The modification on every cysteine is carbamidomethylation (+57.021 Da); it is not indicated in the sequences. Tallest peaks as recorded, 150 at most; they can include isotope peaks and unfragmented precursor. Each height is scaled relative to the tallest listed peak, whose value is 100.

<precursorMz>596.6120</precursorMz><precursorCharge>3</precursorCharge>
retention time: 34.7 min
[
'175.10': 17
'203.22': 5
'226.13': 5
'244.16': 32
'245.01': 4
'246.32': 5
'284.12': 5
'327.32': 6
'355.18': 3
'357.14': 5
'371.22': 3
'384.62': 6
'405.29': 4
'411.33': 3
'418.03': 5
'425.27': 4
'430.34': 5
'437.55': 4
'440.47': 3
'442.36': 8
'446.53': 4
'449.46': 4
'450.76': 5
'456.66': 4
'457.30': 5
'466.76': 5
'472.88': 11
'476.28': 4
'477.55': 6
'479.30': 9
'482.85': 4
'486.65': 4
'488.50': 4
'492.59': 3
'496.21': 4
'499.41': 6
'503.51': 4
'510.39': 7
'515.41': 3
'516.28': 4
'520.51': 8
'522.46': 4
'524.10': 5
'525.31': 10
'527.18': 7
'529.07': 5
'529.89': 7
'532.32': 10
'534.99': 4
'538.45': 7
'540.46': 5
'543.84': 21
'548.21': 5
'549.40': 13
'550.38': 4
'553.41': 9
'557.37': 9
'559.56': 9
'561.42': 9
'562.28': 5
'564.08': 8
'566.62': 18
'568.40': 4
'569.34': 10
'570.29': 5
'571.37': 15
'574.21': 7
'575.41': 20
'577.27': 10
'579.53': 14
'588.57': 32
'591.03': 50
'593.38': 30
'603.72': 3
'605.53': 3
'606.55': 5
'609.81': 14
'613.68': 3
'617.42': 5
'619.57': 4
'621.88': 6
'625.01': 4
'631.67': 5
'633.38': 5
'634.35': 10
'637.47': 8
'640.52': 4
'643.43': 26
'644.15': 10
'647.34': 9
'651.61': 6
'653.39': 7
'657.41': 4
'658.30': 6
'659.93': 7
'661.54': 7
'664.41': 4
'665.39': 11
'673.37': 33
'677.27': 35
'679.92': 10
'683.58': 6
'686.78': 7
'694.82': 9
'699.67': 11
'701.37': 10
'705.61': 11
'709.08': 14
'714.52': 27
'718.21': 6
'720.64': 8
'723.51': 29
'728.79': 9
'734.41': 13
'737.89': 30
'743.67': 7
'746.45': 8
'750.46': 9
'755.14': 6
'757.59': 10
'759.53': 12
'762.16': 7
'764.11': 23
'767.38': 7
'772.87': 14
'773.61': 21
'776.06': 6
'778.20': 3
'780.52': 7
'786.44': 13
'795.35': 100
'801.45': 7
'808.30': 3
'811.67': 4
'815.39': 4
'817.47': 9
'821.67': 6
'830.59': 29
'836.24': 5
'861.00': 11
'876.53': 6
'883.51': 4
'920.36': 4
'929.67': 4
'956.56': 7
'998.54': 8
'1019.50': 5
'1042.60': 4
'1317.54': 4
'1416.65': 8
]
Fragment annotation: y2 at 244.16, y5 at 559.56, y8 at 876.53, y15++ at 830.59, b13++ at 723.51, b14++ at 772.87, y6-NH3 at 673.37, b13-H2O++ at 714.52, b12++ or y12++ at 679.92, p-H2O+++ at 591.03
First choice: KGDENRPDGEMESVPK
Assignment confidence: near certain
Elemental formula: C72H118N22O29S; Matched intensity: 17%; Bonds covered: 5 of 15; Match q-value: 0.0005; Source protein: Eukaryotic translation initiation factor 4B (EIF4B, A0A6J0SHE3); Location: 536-551; Species: Pogona vitticeps; Observed mass: 1786.814 Da

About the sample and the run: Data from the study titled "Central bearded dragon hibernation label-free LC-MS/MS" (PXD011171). Sample species: Pogona vitticeps. Enzymatic digestion was performed using trypsin. The instrument used was Orbitrap Fusion Lumos. Low-resolution MS/MS; allow 0.5 m/z on fragment masses.